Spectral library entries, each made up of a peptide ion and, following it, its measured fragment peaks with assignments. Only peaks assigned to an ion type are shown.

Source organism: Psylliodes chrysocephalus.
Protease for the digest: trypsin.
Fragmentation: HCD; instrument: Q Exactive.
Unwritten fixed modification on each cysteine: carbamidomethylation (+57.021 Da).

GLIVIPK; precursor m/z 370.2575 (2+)
70.066 (25) imm(P)
84.081 (31) imm(K-NH3)
86.097 (979) imm(L/I)
129.102 (51) y(1)-H2O+
130.087 (12) y(1)-NH3+
143.118 (812) a(2)+
147.112 (72) y(1)+
171.113 (250) b(2)+
185.165 (129) int. IV-CO
199.181 (93) int. LI-CO
211.144 (12) int. IP
213.160 (170) int. IV
226.155 (96) y(2)-H2O+
227.176 (37) int. LI
244.165 (999) y(2)+
284.197 (57) b(3)+
285.204 (76) y(5)++
326.242 (11) int. LIV
339.238 (12) y(3)-H2O+
357.249 (193) y(3)+
456.317 (179) y(4)+
569.402 (126) y(5)+
Probability: 0.98

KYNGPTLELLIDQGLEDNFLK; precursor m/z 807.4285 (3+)
199.180 (121) int. LL-CO
227.175 (102) int. LL
229.118 (97) int. ID
243.133 (93) int. LE
244.093 (125) int. DQ
260.197 (144) y(2)+
301.114 (101) int. DQG
342.202 (70) int. LID
356.218 (46) int. LEL
357.176 (67) int. IDQ
377.146 (40) int. DNF
406.207 (44) b(3)+
407.265 (108) y(3)+
414.198 (41) int. IDQG
443.718 (51) b(8)-NH3++
452.232 (173) b(8)++
499.771 (69) b(9)-H2O++
500.263 (91) b(9)-NH3++
508.774 (188) b(9)++
521.309 (233) y(4)+
523.266 (95) y(9)-H2O++
556.806 (63) b(10)-NH3++
565.315 (116) b(10)++
636.335 (284) y(5)+
643.322 (44) b(6)-H2O+
661.331 (75) b(6)+
747.364 (63) y(6)-H2O+
748.354 (42) y(6)-NH3+
757.384 (43) b(7)-NH3+
765.378 (468) y(6)+
771.912 (143) b(14)++
774.414 (163) b(7)+
878.462 (264) y(7)+
903.458 (685) b(8)+
918.456 (51) y(8)-NH3+
935.483 (946) y(8)+
998.527 (60) b(9)-H2O+
999.520 (107) b(9)-NH3+
1016.542 (999) b(9)+
1045.526 (61) y(9)-H2O+
1046.517 (326) y(9)-NH3+
1063.541 (202) y(9)+
1101.626 (66) a(10)+
1111.619 (69) b(10)-H2O+
1112.601 (77) b(10)-NH3+
1129.625 (903) b(10)+
1160.565 (55) y(10)-H2O+
1161.552 (94) y(10)-NH3+
1178.568 (855) y(10)+
1242.708 (176) b(11)+
1274.637 (52) y(11)-NH3+
1291.652 (330) y(11)+
1357.738 (118) b(12)+
1404.737 (69) y(12)+
Probability: 0.99

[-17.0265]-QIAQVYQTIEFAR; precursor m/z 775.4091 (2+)
120.081 (124) imm(F)
136.076 (134) imm(Y)
175.119 (142) y(1)+
197.129 (78) a(2)+
200.103 (520) int. AQ
215.139 (43) int. TI
228.135 (90) int. QV
246.156 (102) y(2)+
268.165 (82) a(3)+
296.160 (363) b(3)+
299.170 (46) int. AQV
313.187 (315) int. IAQ
391.195 (40) int. QVY
393.225 (167) y(3)+
396.224 (125) a(4)+
424.219 (659) b(4)+
495.293 (114) a(5)+
522.267 (238) y(4)+
523.286 (343) b(5)+
618.819 (59) y(10)-H2O++
635.351 (145) y(5)+
686.345 (42) b(6)+
736.399 (329) y(6)+
846.450 (48) y(7)-H2O+
847.433 (65) y(7)-NH3+
864.458 (383) y(7)+
1009.516 (47) y(8)-H2O+
1027.521 (999) y(8)+
1126.588 (387) y(9)+
Probability: 0.90

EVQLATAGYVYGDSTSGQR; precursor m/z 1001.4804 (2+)
175.118 (83) y(1)+
201.124 (91) a(2)+
211.107 (126) b(2)-H2O+
214.153 (58) int. QL-CO
228.134 (82) int. VQ
229.116 (43) b(2)+
242.150 (124) int. QL
313.186 (98) int. QLA
339.166 (538) b(3)-H2O+
357.176 (635) b(3)+
360.196 (77) y(3)+
447.230 (78) y(4)+
452.250 (172) b(4)-H2O+
470.260 (235) b(4)+
523.287 (97) b(5)-H2O+
524.275 (49) b(5)-NH3+
541.298 (204) b(5)+
548.272 (47) y(5)+
624.334 (180) b(6)-H2O+
625.323 (47) b(6)-NH3+
635.310 (353) y(6)+
642.343 (88) b(6)+
695.373 (178) b(7)-H2O+
696.360 (39) b(7)-NH3+
750.336 (73) y(7)+
770.405 (88) b(8)+
807.361 (415) y(8)+
878.408 (41) y(17)-H2O++
970.421 (686) y(9)+
1069.489 (473) y(10)+
1232.553 (255) y(11)+
1289.575 (999) y(12)+
1360.608 (462) y(13)+
1461.659 (713) y(14)+
1532.695 (453) y(15)+
1645.787 (171) y(16)+
Probability: 0.99

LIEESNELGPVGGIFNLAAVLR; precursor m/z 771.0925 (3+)
169.134 (276) int. PV-CO
175.119 (183) y(1)+
197.129 (82) int. PV
199.181 (352) a(2)+
200.140 (168) int. NL-CO
227.176 (191) b(2)+
228.135 (205) int. NL
243.134 (65) int. IE
254.150 (114) int. GPV
262.119 (167) int. FN
288.203 (149) y(2)+
311.170 (160) int. GPVG
339.165 (111) int. NEL-H2O
356.221 (72) b(3)+
357.176 (167) int. NEL
375.202 (71) int. IFN
387.272 (141) y(3)+
444.212 (61) int. SNEL
458.309 (320) y(4)+
485.261 (71) b(4)+
529.346 (728) y(5)+
642.430 (339) y(6)+
663.898 (164) y(13)++
686.334 (60) b(6)+
692.414 (82) y(14)++
756.474 (615) y(7)+
815.379 (211) b(7)+
886.523 (66) y(8)-NH3+
903.542 (999) y(8)+
910.458 (65) b(8)-H2O+
911.438 (82) b(8)-NH3+
928.459 (122) b(8)+
968.454 (112) b(9)-NH3+
985.479 (216) b(9)+
1016.626 (120) y(9)+
1073.649 (318) y(10)+
1130.668 (706) y(11)+
1229.745 (90) y(12)+
1295.645 (122) b(13)+
1326.784 (91) y(13)+
1383.806 (105) y(14)+
Probability: 0.99

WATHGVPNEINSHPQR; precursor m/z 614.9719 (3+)
159.092 (130) imm(W)
175.119 (372) y(1)+
239.115 (107) int. TH
269.148 (119) y(4)++
296.134 (98) int. THG
341.148 (112) int. PNE
369.685 (110) y(6)++
400.231 (946) y(3)+
495.585 (311) y(13)+++
496.727 (99) b(9)++
497.232 (102) b(9)++ 13C
529.267 (271) y(14)+++
537.287 (283) y(4)+
552.943 (152) y(15)+++
553.266 (293) b(10)++
587.290 (100) y(10)-H2O++
596.296 (747) y(10)++
608.969 (139) prec-H2O+++
609.297 (562) prec-NH3+++
624.324 (350) y(5)+
634.309 (91) b(6)-H2O+
652.322 (533) b(6)+
674.337 (244) y(12)++
721.342 (101) y(6)-NH3+
738.362 (999) y(6)+
742.872 (141) y(13)++
851.456 (128) y(7)+
863.413 (123) b(8)+
992.450 (397) b(9)+
1191.583 (93) y(10)+
Probability: 0.98